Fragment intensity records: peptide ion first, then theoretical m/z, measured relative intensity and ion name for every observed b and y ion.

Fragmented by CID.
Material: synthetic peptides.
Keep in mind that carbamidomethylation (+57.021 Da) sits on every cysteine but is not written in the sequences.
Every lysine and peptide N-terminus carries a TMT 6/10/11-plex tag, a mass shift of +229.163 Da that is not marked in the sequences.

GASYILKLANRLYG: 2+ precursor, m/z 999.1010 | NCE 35
358.229 = 7 <b2>
445.261 = 7 <b3>
582.359 = 11 <y8^2>
596.379 = 7 <b7^2>
608.324 = 18 <b4>
622.331 = 11 <y5>
638.901 = 7 <y9^2>
652.921 = 25 <b8^2>
688.439 = 11 <b9^2>
693.368 = 25 <y6>
695.443 = 4 <y10^2>
721.408 = 25 <b5>
745.461 = 25 <b10^2>
776.974 = 14 <y11^2>
806.452 = 25 <y7>
820.490 = 11 <y12^2>
823.511 = 57 <b11^2>
834.492 = 18 <b6>
856.009 = 14 <y13^2>
880.053 = 25 <b12^2>
961.585 = 100 <b13^2>
1163.710 = 25 <y8>
1191.750 = 21 <b7>
1276.794 = 25 <y9>
1304.834 = 11 <b8>
1375.871 = 11 <b9>
1389.878 = 11 <y10>
1552.941 = 7 <y11>
1639.973 = 7 <y12>

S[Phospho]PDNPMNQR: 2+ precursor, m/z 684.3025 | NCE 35
303.178 = 3 <y2>
397.169 = 62 <b1>
417.220 = 2 <y3>
548.261 = 4 <y4>
609.248 = 21 <b3>
645.314 = 60 <y5>
723.291 = 9 <b4>
759.357 = 35 <y6>
874.384 = 1 <y7>
951.384 = 8 <b6>
971.436 = 100 <y8>
1065.427 = 5 <b7>
1193.486 = 5 <b8>

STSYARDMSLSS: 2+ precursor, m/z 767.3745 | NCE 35
317.202 = 7 <b1>
418.250 = 5 <b2>
448.245 = 12 <b6^2>
505.282 = 69 <b3>
571.279 = 9 <b8^2>
614.795 = 19 <b9^2>
639.265 = 1 <y6>
668.345 = 16 <b4>
671.337 = 64 <b10^2>
714.853 = 100 <b11^2>
739.382 = 20 <b5>
795.367 = 4 <y7>
866.404 = 8 <y8>
895.484 = 3 <b6>
1010.510 = 5 <b7>
1029.467 = 9 <y9>
1116.499 = 12 <y10>
1141.551 = 3 <b8>
1217.547 = 15 <y11>
1228.583 = 5 <b9>
1341.667 = 5 <b10>

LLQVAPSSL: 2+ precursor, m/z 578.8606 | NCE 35
219.134 = 2 <y2>
343.254 = 1 <b1>
403.219 = 81 <y4>
456.338 = 10 <b2>
474.256 = 12 <y5>
683.465 = 14 <b4>
701.383 = 2 <y7>
754.502 = 100 <b5>
938.587 = 3 <b7>

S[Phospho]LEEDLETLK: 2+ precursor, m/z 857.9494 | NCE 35
376.276 = 47 <y1>
397.169 = 10 <b1>
416.771 = 1 <y5^2>
474.284 = 2 <y6^2>
489.360 = 19 <y2>
510.253 = 1 <b2>
538.805 = 1 <y7^2>
590.407 = 42 <y3>
603.327 = 1 <y8^2>
639.295 = 18 <b3>
659.869 = 2 <y9^2>
719.450 = 20 <y4>
768.338 = 20 <b4>
832.534 = 100 <y5>
883.365 = 45 <b5>
947.561 = 31 <y6>
996.449 = 13 <b6>
1076.604 = 30 <y7>
1125.491 = 19 <b7>
1205.646 = 18 <y8>
1226.539 = 1 <b8>
1318.730 = 25 <y9>
1339.623 = 6 <b9>

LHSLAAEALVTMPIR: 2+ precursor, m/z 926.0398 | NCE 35
343.254 = 45 <b1>
385.256 = 12 <y3>
476.277 = 23 <b7^2>
480.313 = 38 <b2>
511.795 = 31 <b8^2>
516.296 = 13 <y4>
550.810 = 3 <y10^2>
567.345 = 41 <b3>
568.337 = 18 <b9^2>
586.329 = 2 <y11^2>
617.344 = 30 <y5>
617.871 = 9 <b10^2>
668.395 = 4 <b11^2>
680.429 = 46 <b4>
686.387 = 3 <y13^2>
716.412 = 31 <y6>
733.916 = 1 <b12^2>
751.466 = 51 <b5>
754.916 = 12 <y14^2>
782.442 = 5 <b13^2>
822.503 = 33 <b6>
829.496 = 22 <y7>
900.534 = 65 <y8>
951.546 = 32 <b7>
1022.583 = 26 <b8>
1029.576 = 37 <y9>
1100.613 = 70 <y10>
1135.667 = 34 <b9>
1171.650 = 100 <y11>
1234.736 = 27 <b10>
1284.734 = 45 <y12>
1335.783 = 7 <b11>
1371.766 = 79 <y13>
1466.824 = 3 <b12>
1508.825 = 82 <y14>
1676.961 = 6 <b14>

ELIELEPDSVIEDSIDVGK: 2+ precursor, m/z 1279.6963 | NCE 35
359.213 = 1 <b1>
376.276 = 3 <y1>
433.297 = 14 <y2>
472.297 = 17 <b2>
532.366 = 25 <y3>
585.381 = 29 <b3>
602.835 = 2 <y9^2>
647.393 = 13 <y4>
652.369 = 3 <y10^2>
714.424 = 57 <b4>
760.477 = 3 <y5>
801.925 = 1 <y13^2>
827.508 = 39 <b5>
847.509 = 45 <y6>
956.550 = 100 <b6>
962.536 = 36 <y7>
1053.603 = 4 <b7>
1091.578 = 12 <y8>
1100.594 = 2 <y18^2>
1168.630 = 29 <b8>
1204.662 = 14 <y9>
1255.662 = 5 <b9>
1303.731 = 4 <y10>
1354.730 = 9 <b10>
1390.763 = 43 <y11>
1467.814 = 8 <b11>
1505.790 = 6 <y12>
1596.857 = 9 <b12>
1602.842 = 96 <y13>
1711.884 = 20 <b13>
1731.885 = 18 <y14>
1798.916 = 3 <b14>
1844.969 = 11 <y15>
1912.000 = 4 <b15>
1974.012 = 6 <y16>

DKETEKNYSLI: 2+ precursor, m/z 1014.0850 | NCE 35
345.197 = 6 <b1>
702.455 = 6 <b2>
709.927 = 12 <b6^2>
766.948 = 29 <b7^2>
831.498 = 12 <b3>
841.990 = 100 <y10^2>
848.480 = 31 <b8^2>
891.996 = 67 <b9^2>
932.545 = 4 <b4>
948.538 = 81 <b10^2>
966.582 = 21 <y6>
1061.588 = 17 <b5>
1095.625 = 3 <y7>
1196.672 = 12 <y8>
1325.715 = 4 <y9>
1418.846 = 1 <b6>
1682.973 = 7 <y10>

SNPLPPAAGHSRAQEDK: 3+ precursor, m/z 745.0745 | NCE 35
310.676 = 1 <y3^2>
317.202 = 8 <b1>
376.276 = 44 <y1>
431.245 = 23 <b2>
488.275 = 2 <y6^2>
491.303 = 10 <y2>
528.298 = 11 <b3>
531.791 = 8 <y7^2>
586.325 = 5 <b10^2>
600.320 = 4 <y8^2>
620.345 = 4 <y3>
628.831 = 5 <y9^2>
629.841 = 8 <b11^2>
641.382 = 31 <b4>
664.349 = 5 <y10^2>
699.868 = 7 <y11^2>
707.891 = 7 <b12^2>
738.435 = 3 <b5>
796.921 = 100 <y13^2>
807.439 = 3 <b14^2>
819.441 = 9 <y5>
835.488 = 1 <b6>
853.463 = 8 <y14^2>
871.960 = 25 <b15^2>
901.989 = 62 <y15^2>
906.525 = 3 <b7>
929.474 = 85 <b16^2>
959.011 = 16 <y16^2>
975.542 = 1 <y6>
977.562 = 3 <b8>
1034.583 = 4 <b9>
1062.574 = 2 <y7>
1171.642 = 2 <b10>
1199.633 = 1 <y8>
1592.834 = 3 <y13>

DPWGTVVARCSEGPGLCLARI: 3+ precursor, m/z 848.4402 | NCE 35
345.197 = 18 <b1>
606.340 = 3 <b9^2>
628.329 = 2 <b3>
632.355 = 2 <y5>
685.351 = 2 <b4>
686.356 = 1 <b10^2>
729.872 = 3 <b11^2>
745.439 = 1 <y6>
780.393 = 9 <y14^2>
786.398 = 5 <b5>
794.393 = 24 <b12^2>
802.460 = 2 <y7>
822.904 = 6 <b13^2>
829.927 = 3 <y15^2>
879.461 = 1 <y16^2>
885.467 = 6 <b6>
899.513 = 8 <y8>
956.535 = 26 <y9>
958.496 = 7 <y18^2>
984.535 = 3 <b7>
1036.498 = 6 <b17^2>
1051.535 = 2 <y19^2>
1055.572 = 2 <b8>
1085.577 = 2 <y10>
1093.040 = 3 <b18^2>
1100.062 = 100 <y20^2>
1128.559 = 2 <b19^2>
1172.609 = 2 <y11>
1332.640 = 3 <y12>